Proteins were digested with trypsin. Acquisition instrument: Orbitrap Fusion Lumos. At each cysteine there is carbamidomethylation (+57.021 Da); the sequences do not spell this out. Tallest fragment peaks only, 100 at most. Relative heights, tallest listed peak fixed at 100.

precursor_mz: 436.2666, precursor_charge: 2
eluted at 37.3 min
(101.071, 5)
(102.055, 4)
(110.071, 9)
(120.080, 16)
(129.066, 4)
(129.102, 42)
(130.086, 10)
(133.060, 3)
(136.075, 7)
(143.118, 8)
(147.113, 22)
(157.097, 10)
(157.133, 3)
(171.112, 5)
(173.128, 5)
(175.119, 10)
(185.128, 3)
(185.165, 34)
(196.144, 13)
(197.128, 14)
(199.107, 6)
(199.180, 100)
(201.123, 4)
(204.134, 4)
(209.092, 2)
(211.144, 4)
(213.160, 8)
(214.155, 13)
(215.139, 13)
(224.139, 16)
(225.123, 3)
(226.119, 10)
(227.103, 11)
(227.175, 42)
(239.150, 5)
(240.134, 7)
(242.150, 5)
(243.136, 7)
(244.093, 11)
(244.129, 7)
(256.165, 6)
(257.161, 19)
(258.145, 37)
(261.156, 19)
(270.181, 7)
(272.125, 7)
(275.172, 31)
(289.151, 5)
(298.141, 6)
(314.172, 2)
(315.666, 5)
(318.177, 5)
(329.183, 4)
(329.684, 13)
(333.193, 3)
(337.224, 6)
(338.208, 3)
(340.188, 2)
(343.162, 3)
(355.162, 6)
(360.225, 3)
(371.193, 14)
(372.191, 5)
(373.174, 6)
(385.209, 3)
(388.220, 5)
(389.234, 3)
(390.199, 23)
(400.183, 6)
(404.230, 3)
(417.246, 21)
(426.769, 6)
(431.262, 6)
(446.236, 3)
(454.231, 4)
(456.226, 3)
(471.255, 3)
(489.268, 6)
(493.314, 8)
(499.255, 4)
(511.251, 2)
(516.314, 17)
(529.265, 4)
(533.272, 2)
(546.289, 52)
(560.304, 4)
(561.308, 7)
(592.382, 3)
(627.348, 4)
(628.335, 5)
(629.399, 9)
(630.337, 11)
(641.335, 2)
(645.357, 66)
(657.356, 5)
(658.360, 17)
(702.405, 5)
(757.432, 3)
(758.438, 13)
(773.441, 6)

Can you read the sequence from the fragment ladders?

With m/z 436.2666 and charge 2+, the precursor has a neutral mass of 870.519 Da.

The y ladder begins at 19.018 (water plus a proton) and is read from the C-terminus:
y1 147.113: +128.095 = K
y2 275.172: +128.059 = Q
y3 390.199: +115.027 = D
y4 489.268: +99.069 = V
y5 546.289: +57.021 = G
y6 645.357: +99.068 = V
y7 758.438: +113.081 = L/I
Whole peptide (MH+) minus the last y ion: 113.09 = L/I

The peptide matched here is LLVGVDQK; its mass is calculated as 870.517 Da. Note that the steps do not separate L from I.

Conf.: 99%
Explained peaks:
199.180: a2
645.357: y6
546.289: y5
227.175: b2
129.102: y1-H2O
258.145: y2-NH3
275.172: y2
390.199: y3
147.113: y1
257.161: y2-H2O
371.193: internal VGVD
758.438: y7
244.093: internal DQ
157.097: internal VG
130.086: y1-NH3
272.125: internal GVD
270.181: internal LVG
400.183: internal GVDQ
489.268: y4
373.174: y3-NH3
256.165: internal VGV
101.071: Q immonium
372.191: y3-H2O
628.335: y6-NH3
529.265: y5-NH3
627.348: y6-H2O
343.162: internal VDQ
471.255: y4-H2O
Probably co-isolated: VIPELNGK, 2+, precursor 435.26. Ions: y2 204.134, b2 213.160, y3 318.177, y4 431.262, y5 560.304, y6 657.356